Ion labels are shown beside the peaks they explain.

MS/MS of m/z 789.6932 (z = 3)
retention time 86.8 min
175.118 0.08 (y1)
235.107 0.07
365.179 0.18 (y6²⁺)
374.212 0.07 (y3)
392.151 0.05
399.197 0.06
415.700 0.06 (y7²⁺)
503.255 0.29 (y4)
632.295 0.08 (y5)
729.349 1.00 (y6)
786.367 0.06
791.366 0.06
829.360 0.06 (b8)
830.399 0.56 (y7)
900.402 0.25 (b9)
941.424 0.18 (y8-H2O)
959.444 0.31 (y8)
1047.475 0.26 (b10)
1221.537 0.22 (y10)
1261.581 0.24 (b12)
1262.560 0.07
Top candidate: SDNKPTGEAFVDFETPEEAQR
Confidence: 99%
Mods: none
Error: -3.6 ppm
Share of listed intensity explained: 91%
Cleavages seen: 12 of 20
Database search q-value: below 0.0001
Protein match: RRM domain-containing protein (CHLRE_12g494550v5, A0A2K3D1S7)
Stretches of unproven order: S1-E8, A19-Q20

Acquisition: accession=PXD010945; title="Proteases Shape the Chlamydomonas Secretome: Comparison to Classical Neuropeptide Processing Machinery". Taxon: Chlamydomonas reinhardtii. Sample conditions: material: soluble secretome of mating gametes; extract: SDS-PAGE gel slice, tryptic digest. The protease here was trypsin. Note that the instrument was Orbitrap Fusion.